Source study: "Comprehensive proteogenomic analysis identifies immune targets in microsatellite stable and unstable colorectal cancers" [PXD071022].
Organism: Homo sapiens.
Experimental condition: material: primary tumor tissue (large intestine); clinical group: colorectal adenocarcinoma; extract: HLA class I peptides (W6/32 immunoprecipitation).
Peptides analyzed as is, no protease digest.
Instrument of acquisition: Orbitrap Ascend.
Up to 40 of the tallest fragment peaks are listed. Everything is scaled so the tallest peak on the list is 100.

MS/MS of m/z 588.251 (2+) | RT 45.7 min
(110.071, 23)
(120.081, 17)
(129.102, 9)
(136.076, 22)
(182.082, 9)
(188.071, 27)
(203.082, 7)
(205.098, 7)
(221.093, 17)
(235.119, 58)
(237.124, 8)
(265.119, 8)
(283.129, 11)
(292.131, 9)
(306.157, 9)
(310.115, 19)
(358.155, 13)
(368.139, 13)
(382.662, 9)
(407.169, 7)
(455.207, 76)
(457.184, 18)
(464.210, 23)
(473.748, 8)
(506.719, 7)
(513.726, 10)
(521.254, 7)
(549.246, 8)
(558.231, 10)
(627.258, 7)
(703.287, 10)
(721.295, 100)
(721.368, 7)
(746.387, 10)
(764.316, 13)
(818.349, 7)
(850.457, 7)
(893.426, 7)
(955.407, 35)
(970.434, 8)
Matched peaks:
- y_2 +AM, 221.093
- y_3 +H, 358.155
- y_4 +P, 455.207
- y_6 +GD, 627.258
- y_7 +H, 764.316
- y_7++, 382.662
- y_9++ +TF, 506.719
- b_2 +YT, 265.119
- b_4 +FH, 549.246
- b_6 +GD, 721.295
- b_7 +P, 818.349
- b_8 +H, 955.407
- b_9++ +A, 513.726
- b_6-H2O, 703.287
- a_2, 237.124
- a_4, 521.254
- int. PH, 235.119
- int. PHA, 306.157
- int. HGD, 310.115
- int. HGDP, 407.169
- int. FHGD, 457.184
- Imm-H, 110.071
- Imm-F, 120.081
- Imm-Y, 136.076
ID: YTFHGDPHAM
Chance of being right: 99%
Modifications: none; Chemical formula: C53H70N14O15S; Monoisotopic mass: 1174.4866 Da; Matched intensity: 75%; Backbone bonds with an ion: 8 of 9; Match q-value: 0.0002